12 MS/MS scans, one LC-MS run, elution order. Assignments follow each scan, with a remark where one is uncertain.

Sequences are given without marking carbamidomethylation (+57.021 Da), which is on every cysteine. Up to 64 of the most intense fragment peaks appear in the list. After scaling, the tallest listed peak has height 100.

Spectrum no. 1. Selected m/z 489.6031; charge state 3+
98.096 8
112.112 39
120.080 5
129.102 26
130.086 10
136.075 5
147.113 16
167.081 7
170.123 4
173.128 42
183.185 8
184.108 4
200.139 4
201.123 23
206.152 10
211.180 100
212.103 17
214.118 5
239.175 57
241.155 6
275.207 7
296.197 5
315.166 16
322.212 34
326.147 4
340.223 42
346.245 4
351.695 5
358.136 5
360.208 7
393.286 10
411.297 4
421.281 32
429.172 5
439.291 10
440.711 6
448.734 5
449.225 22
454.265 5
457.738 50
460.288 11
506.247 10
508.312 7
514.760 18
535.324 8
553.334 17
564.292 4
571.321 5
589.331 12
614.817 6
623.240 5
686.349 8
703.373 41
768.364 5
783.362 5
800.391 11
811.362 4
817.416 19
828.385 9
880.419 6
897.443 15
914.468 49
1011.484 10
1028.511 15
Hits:
#1 (+26)-VLTVNPNNENAKK	85%
Error: -1.0 ppm
Share of listed intensity explained: 83%
Residues the ladder does not order: V1-L2
Peak labels:
147.113  y1
275.207  y2
346.245  y3
460.288  y4
589.331  y5
703.373  y6
817.416  y7
914.468  y8
457.738  y8++
1028.511  y9
514.760  y9++
564.292  y10++
614.817  y11++
239.175  b2
340.223  b3
439.291  b4
553.334  b5
129.102  y1-H2O
130.086  y1-NH3
571.321  y5-H2O
686.349  y6-NH3
800.391  y7-NH3
897.443  y8-NH3
448.734  y8-H2O++
449.225  y8-NH3++
1011.484  y9-NH3
506.247  y9-NH3++
322.212  b3-H2O
421.281  b4-H2O
535.324  b5-H2O
98.096  a1
211.180  a2
411.297  a4
173.128  int TV-CO
184.108  int NP-CO
200.139  int AK
201.123  int TV
212.103  int NP
214.118  int VN
315.166  int TVN
326.147  int NPN
358.136  int NNE
429.172  int NENA

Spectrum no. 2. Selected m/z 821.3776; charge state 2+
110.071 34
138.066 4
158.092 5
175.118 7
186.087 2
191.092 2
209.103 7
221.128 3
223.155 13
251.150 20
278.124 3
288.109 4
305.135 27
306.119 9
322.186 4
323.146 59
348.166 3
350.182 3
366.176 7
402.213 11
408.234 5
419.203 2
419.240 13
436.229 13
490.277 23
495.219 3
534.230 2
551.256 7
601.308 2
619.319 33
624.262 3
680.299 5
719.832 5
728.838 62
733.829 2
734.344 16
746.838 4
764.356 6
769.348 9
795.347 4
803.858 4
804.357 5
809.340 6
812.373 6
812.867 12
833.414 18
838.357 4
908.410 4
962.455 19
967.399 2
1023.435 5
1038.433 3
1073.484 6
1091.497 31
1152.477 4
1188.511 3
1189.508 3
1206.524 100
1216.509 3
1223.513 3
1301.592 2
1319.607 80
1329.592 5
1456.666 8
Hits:
#1 NAHPEEEVDEAPFR via the M+2 peak	90%
Share of listed intensity explained: 42%
Residues the ladder does not order: N1-A2, P4-E5
Peak labels:
175.118  y1
322.186  y2
419.240  y3
490.277  y4
619.319  y5
734.344  y6
833.414  y7
962.455  y8
1091.497  y9
186.087  b2
323.146  b3
402.213  y3-NH3
601.308  y5-H2O
1073.484  y9-H2O
305.135  b3-H2O
306.119  b3-NH3
158.092  a2
209.103  int AH
110.071  imm(H)

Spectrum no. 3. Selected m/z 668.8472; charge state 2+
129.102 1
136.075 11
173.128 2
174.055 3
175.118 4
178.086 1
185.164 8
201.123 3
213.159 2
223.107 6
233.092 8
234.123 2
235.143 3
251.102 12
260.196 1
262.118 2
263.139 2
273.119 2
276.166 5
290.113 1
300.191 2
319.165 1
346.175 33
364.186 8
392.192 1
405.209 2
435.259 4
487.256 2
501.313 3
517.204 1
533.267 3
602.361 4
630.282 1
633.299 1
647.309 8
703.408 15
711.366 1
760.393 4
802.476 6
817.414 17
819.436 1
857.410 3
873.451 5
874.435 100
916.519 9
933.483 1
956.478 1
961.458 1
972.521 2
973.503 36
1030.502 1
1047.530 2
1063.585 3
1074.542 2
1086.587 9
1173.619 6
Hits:
#1 YSLVGGLNQQ(deam)TR	95%
Error: +1.2 ppm
Share of listed intensity explained: 78%
Residues the ladder does not order: none
Peak labels:
175.118  y1
276.166  y2
405.209  y3
533.267  y4
647.309  y5
760.393  y6
817.414  y7
874.435  y8
973.503  y9
487.256  y9++
1086.587  y10
1173.619  y11
251.102  b2
364.186  b3
630.282  y5-NH3
857.410  y8-NH3
956.478  y9-NH3
233.092  b2-H2O
346.175  b3-H2O
223.107  a2
173.128  int SL-CO
185.164  int LV-CO
201.123  int SL
213.159  int LV
300.191  int SLV
136.075  imm(Y)

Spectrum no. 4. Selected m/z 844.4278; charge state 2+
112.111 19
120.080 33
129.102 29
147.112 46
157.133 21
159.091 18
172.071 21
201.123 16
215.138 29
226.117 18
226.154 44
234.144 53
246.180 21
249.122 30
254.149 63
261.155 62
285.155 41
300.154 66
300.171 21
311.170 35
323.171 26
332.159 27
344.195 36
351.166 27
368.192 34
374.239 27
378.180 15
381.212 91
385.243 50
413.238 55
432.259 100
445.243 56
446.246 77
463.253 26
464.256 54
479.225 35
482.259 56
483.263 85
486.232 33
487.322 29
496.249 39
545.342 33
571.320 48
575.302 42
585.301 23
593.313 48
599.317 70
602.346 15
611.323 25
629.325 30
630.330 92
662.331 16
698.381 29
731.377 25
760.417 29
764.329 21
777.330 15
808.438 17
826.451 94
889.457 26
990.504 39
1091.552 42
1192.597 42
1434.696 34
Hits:
#1 (+26)-LNGGQTTTEGTDLINK	85%
Error: -0.8 ppm
Share of listed intensity explained: 28%
Residues the ladder does not order: L1-N2, G10-T11
Peak labels:
147.112  y1
261.155  y2
374.239  y3
487.322  y4
602.346  y5
760.417  y7
889.457  y8
990.504  y9
1091.552  y10
1192.597  y11
1434.696  y14
254.149  b2
311.170  b3
368.192  b4
496.249  b5
129.102  y1-H2O
351.166  b4-NH3
479.225  b5-NH3
112.111  a1
226.154  a2

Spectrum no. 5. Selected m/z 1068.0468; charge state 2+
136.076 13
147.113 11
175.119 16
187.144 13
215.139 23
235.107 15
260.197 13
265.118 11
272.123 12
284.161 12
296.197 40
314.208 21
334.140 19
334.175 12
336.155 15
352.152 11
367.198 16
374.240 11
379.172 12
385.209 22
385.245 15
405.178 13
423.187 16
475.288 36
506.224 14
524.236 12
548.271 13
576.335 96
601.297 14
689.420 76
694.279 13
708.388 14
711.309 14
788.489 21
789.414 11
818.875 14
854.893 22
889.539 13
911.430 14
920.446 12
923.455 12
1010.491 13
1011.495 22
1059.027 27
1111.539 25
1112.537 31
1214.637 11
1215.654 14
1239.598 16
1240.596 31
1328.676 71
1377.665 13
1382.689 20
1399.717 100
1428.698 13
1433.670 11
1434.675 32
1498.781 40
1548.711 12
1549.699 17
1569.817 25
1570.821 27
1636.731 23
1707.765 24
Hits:
#1 LTSTYAVANN(-nh3)GGNTVITTNLK	30%
#2 LTSTYAVANNGGN(-nh3)TVITTNLK	30%
#3 LTSTYAVAN(-nh3)NGGNTVITTNLK	10%
Too few site-determining ions to place the modification firmly.
Peak labels, taking the likeliest candidate:
147.113  y1
260.197  y2
374.240  y3
475.288  y4
576.335  y5
689.420  y6
788.489  y7
889.539  y8
1214.637  y12
1328.676  y13
1399.717  y14
1498.781  y15
1569.817  y16
215.139  b2
1382.689  y14-NH3
284.161  b3-H2O
385.209  b4-H2O
548.271  b5-H2O
789.414  b8-H2O
187.144  a2
235.107  int YA
265.118  int TY
296.197  int TVI-H2O
314.208  int TVI
334.140  int STY-H2O
334.175  int YAV
336.155  int TYA
352.152  int STY
423.187  int STYA
136.076  imm(Y)
1570.821  y16 isotope

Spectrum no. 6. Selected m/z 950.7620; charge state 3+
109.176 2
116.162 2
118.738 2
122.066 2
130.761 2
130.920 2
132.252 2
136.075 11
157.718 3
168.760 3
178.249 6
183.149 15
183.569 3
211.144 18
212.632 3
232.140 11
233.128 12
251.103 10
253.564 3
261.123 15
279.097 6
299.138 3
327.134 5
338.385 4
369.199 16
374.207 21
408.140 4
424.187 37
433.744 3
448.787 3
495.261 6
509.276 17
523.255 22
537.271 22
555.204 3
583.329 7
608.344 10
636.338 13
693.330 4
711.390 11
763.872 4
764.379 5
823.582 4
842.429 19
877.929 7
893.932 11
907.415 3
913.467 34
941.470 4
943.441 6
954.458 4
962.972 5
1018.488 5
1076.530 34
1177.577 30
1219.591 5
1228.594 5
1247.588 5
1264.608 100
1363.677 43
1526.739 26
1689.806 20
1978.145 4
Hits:
#1 DYECDIQGIVNNAHYLHYTEHTR via the M+2 peak	80%
Peak labels:
943.441  y7
1219.591  y9
877.929  y14++
962.972  y16++
279.097  b2
408.140  b3
954.458  y16-NH3++
1018.488  y17-NH3++
251.103  a2
136.075  imm(Y)

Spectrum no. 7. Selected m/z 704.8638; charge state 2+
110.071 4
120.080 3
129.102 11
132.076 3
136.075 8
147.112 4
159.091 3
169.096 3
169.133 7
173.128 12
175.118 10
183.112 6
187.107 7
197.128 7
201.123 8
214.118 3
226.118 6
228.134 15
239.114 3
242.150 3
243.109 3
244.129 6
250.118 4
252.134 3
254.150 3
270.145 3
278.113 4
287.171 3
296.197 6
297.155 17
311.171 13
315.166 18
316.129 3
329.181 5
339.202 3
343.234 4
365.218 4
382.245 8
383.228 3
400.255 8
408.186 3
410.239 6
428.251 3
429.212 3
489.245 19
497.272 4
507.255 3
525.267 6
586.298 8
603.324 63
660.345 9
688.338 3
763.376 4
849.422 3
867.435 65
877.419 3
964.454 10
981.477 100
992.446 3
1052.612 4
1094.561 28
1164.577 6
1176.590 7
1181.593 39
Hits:
#1 AGVSLNYTPW(diox)LR	85%
Error: -1.1 ppm
Share of listed intensity explained: 79%
Residues the ladder does not order: A1-V3, Y7-T8, P9-L11
Peak labels:
175.118  y1
603.324  y4
867.435  y6
981.477  y7
1094.561  y8
1181.593  y9
228.134  b3
315.166  b4
428.251  b5
489.245  y3-NH3
586.298  y4-NH3
849.422  y6-H2O
964.454  y7-NH3
1164.577  y9-NH3
660.345  y11-H2O++
297.155  b4-H2O
410.239  b5-H2O
525.267  b6-NH3
287.171  a4
400.255  a5
169.096  int VS-H2O
173.128  int SL-CO
183.112  int SL-H2O
187.107  int VS
201.123  int SL
226.118  int GVS-H2O
244.129  int GVS
250.118  int NY-CO
278.113  int NY
316.129  int PW(diox)
429.212  int PW(diox)L
136.075  imm(Y)
159.091  imm(W)

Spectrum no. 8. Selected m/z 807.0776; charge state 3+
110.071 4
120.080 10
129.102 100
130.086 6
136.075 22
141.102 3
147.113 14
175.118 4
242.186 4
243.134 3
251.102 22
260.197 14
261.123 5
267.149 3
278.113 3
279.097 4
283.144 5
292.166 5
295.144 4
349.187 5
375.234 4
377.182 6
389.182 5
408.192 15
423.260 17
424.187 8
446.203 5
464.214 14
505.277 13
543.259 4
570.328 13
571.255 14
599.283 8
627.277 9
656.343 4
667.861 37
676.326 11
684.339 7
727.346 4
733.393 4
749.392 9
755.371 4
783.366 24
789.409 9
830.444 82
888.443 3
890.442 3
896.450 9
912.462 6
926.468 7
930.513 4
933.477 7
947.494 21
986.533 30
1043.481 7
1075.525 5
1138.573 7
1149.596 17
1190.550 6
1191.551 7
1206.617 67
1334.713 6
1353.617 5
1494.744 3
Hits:
#1 RPN(deam)GEDLIIEVQQHIGEDTVR	70%
Peak labels:
175.118  y1
375.234  y3
676.326  y6
789.409  y7
926.468  y8
783.366  b7
896.450  b8
1138.573  b10
755.371  a7
110.071  imm(H)

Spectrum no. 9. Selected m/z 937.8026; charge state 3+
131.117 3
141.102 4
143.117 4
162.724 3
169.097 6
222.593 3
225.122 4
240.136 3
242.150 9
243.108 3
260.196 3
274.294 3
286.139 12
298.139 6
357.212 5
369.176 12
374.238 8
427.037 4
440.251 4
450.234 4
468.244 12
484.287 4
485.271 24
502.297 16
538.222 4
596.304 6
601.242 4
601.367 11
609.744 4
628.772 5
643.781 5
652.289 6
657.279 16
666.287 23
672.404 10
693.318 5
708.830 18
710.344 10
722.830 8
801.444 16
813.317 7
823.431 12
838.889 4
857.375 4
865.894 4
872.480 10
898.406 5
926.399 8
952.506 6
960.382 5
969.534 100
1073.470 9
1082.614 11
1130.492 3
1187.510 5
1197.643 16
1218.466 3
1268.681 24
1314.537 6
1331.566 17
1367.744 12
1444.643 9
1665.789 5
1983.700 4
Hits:
#1 LQM(ox)N(deam)GHDIFGGSGIVADLPAEAVQNIK	85%
#2 LQMN(deam)GH(ox)DIFGGSGIVADLPAEAVQNIK	5%
Too few site-determining ions to place the modification firmly.
Error: -1.8 ppm
Share of listed intensity explained: 79%
Residues the ladder does not order: L1-Q2, M3-D7, S12-G13, I26-K27
Peak labels, taking the likeliest candidate:
260.196  y2
374.238  y3
502.297  y4
601.367  y5
672.404  y6
801.444  y7
872.480  y8
969.534  y9
485.271  y9++
1082.614  y10
1197.643  y11
1268.681  y12
1367.744  y13
242.150  b2
813.317  b7
926.399  b8
1073.470  b9
1130.492  b10
1187.510  b11
1331.566  b13
666.287  b13++
1444.643  b14
722.830  b14++
357.212  y3-NH3
484.287  y4-H2O
952.506  y9-NH3
225.122  b2-NH3
628.772  b12-H2O++
1314.537  b13-NH3
657.279  b13-H2O++
1665.789  b17-CH4SO
898.406  a8
141.102  int PA-CO
169.097  int PA
243.108  int QN
286.139  int VAD
298.139  int PAE
369.176  int PAEA
468.244  int PAEAV
596.304  int PAEAVQ

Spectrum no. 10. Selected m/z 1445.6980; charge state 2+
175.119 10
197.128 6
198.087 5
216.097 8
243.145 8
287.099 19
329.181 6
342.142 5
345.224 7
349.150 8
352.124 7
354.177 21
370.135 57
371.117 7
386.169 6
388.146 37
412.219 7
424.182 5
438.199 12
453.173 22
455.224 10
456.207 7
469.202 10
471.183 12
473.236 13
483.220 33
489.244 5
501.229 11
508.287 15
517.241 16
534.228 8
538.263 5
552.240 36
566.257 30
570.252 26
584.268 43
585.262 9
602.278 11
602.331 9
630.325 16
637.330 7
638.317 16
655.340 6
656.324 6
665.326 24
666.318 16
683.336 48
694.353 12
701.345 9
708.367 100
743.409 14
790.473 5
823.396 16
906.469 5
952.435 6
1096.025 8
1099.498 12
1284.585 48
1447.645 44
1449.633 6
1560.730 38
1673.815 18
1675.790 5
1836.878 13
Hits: no confident match

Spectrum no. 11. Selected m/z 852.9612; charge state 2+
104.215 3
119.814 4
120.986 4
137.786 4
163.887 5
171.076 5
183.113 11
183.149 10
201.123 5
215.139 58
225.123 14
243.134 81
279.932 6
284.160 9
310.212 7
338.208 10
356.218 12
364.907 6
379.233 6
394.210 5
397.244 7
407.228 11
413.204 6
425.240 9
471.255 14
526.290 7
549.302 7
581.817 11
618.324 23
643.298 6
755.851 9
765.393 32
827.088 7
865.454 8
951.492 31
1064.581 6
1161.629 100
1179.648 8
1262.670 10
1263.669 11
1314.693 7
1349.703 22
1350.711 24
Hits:
#1 ELISTPISVFFNID(-h2o)K	85%
Error: -3.3 ppm
Share of listed intensity explained: 77%
Residues the ladder does not order: E1-L2, S8-V9, N12-K15
Peak labels:
471.255  y4
618.324  y5
765.393  y6
951.492  y8
1064.581  y9
1161.629  y10
1262.670  y11
1349.703  y12
243.134  b2
356.218  b3
225.123  b2-H2O
338.208  b3-H2O
425.240  b4-H2O
526.290  b5-H2O
215.139  a2
183.113  int IS-H2O
201.123  int IS
394.210  int VFF
397.244  int PISV
1263.669  y11 isotope
1350.711  y12 isotope

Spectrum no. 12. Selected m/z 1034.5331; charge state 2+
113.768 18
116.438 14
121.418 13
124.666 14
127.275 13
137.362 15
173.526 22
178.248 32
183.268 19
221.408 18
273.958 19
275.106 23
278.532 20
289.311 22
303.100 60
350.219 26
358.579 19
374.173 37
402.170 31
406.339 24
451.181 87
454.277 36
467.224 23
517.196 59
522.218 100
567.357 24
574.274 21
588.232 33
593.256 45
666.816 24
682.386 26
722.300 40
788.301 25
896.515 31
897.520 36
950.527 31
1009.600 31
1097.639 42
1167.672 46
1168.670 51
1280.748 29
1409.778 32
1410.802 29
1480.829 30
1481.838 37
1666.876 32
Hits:
#1 (+26)-M(ox)EVDAAELASLLTDLHVAK	85%
Error: -2.0 ppm
Share of listed intensity explained: 50%
Residues the ladder does not order: M1-E2, A9-S10, L12-T13, H16-K19
Peak labels:
454.277  y4
567.357  y5
682.386  y6
896.515  y8
1009.600  y9
1167.672  y11
1280.748  y12
1409.778  y13
1480.829  y14
1666.876  y16
303.100  b2
402.170  b3
517.196  b4
588.232  b5
788.301  b7
275.106  a2
374.173  a3
350.219  int LHV
467.224  int TDLH
1168.670  y11 isotope
1481.838  y14 isotope

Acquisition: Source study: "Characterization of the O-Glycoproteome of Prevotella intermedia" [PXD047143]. Origin (species): Prevotella intermedia ATCC 25611 = DSM 20706. Experimental condition: strain: ATCC 25611. Proteins were digested with trypsin. Data were collected on Orbitrap Fusion Lumos.